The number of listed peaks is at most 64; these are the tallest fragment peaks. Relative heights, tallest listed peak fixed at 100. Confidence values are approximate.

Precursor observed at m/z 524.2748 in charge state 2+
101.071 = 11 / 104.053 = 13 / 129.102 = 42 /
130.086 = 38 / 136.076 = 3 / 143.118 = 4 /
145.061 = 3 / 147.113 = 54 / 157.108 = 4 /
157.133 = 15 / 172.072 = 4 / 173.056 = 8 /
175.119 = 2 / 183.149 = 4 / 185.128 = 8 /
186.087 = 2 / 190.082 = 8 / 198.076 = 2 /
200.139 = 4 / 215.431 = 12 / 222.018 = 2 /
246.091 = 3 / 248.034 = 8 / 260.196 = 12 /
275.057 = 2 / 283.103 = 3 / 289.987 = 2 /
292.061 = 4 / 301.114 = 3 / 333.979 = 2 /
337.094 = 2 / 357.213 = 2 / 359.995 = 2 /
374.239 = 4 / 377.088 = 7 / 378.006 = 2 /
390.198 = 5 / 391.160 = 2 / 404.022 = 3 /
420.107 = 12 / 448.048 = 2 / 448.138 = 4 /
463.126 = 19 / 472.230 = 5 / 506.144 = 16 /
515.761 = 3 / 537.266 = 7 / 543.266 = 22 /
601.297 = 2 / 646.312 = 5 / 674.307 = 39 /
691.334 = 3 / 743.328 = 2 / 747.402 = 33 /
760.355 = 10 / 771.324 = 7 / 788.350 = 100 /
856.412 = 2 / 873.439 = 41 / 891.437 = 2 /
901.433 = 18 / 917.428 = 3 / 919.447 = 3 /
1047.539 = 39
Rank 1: RWEAMNIK (very high)
Elemental formula: C46H74N14O12S
Mass error: +1.8 ppm
Share of listed intensity explained: 65%
Backbone bonds with an ion: 6 of 7
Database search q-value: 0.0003
Source protein: Small ribosomal subunit protein uS13 (rpsM, P73299)
Protein positions: 72-79
Protein's organism: Synechocystis sp.
What each peak is:
101.071 = 11 ? / 104.053 = 13 imm. M / 129.102 = 42 y1-H2O /
130.086 = 38 y1-NH3 / 136.076 = 3 ? / 143.118 = 4 ? /
145.061 = 3 ? / 147.113 = 54 y1 / 157.108 = 4 ? /
157.133 = 15 ? / 172.072 = 4 ? / 173.056 = 8 ? /
175.119 = 2 ? / 183.149 = 4 ? / 185.128 = 8 ? /
186.087 = 2 ? / 190.082 = 8 ? / 198.076 = 2 ? /
200.139 = 4 ? / 215.431 = 12 ? / 222.018 = 2 ? /
246.091 = 3 int. MN / 248.034 = 8 ? / 260.196 = 12 y2 /
275.057 = 2 ? / 283.103 = 3 ? / 289.987 = 2 ? /
292.061 = 4 ? / 301.114 = 3 ? / 333.979 = 2 ? /
337.094 = 2 ? / 357.213 = 2 y3-NH3 / 359.995 = 2 ? /
374.239 = 4 y3 / 377.088 = 7 ? / 378.006 = 2 ? /
390.198 = 5 ? / 391.160 = 2 ? / 404.022 = 3 ? /
420.107 = 12 ? / 448.048 = 2 ? / 448.138 = 4 ? /
463.126 = 19 ? / 472.230 = 5 b3 / 506.144 = 16 ? /
515.761 = 3 precursor-NH3^2 / 537.266 = 7 ? / 543.266 = 22 b4 /
601.297 = 2 ? / 646.312 = 5 a5 / 674.307 = 39 b5 /
691.334 = 3 ? / 743.328 = 2 ? / 747.402 = 33 ? /
760.355 = 10 a6 / 771.324 = 7 b6-NH3 / 788.350 = 100 b6 /
856.412 = 2 ? / 873.439 = 41 a7 / 891.437 = 2 y7 /
901.433 = 18 b7 / 917.428 = 3 ? / 919.447 = 3 ? /
1047.539 = 39 precursor

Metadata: Organism(s): Synechocystis sp. PCC 6803. Sample conditions: strain: PCC 6803 wild type; material: cells; genotype: wild type carrying rhamnose-inducible FLAG-tagged protein plasmid; medium: CD medium, high-density cultivation; time: 24 h after rhamnose induction; extract: anti-FLAG co-immunoprecipitation eluate. Protein cleavage by trypsin. Acquisition instrument: Q Exactive HF. Charge deconvolution was applied to those fragments whose charge was readable.